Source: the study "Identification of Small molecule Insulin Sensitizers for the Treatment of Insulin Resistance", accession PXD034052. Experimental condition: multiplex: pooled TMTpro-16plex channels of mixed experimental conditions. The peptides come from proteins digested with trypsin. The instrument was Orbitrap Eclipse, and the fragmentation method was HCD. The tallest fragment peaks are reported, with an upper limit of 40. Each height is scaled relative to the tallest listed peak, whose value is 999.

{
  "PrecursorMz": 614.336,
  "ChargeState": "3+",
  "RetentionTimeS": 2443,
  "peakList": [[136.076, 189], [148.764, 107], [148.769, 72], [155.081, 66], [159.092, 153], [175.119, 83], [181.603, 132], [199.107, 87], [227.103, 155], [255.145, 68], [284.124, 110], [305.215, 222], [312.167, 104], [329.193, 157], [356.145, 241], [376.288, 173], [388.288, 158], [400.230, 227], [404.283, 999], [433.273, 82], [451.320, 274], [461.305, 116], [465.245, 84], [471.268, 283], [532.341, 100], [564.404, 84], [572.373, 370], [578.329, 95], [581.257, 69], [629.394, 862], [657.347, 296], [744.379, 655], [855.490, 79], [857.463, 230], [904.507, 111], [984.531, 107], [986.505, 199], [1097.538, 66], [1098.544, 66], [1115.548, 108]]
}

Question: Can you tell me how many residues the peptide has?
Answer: Peptide length = 15 residues.

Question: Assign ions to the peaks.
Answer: int GP 155.081, Imm-W 159.092, y1 175.119, int PE-CO 199.107, int PE 227.103, y2-NH3 255.145, int GPE 284.124, tag ion 305.215, y3-NH3 312.167, y3 329.193, int PEE 356.145, a1 376.288, y4 400.230, b1 404.283, y5 471.268, b3 572.373, int PAGPEE 581.257, b4 629.394, y6 657.347, y7 744.379, b6 855.490, y8 857.463, b7 984.531, y9 986.505, y10-H2O 1097.538, y10-H2O M+1 1098.544, y10 1115.548

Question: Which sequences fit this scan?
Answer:
#1 (tmtpro)-VPAGPEELSWAAGPR (99%)

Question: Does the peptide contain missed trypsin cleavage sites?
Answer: Count: 0.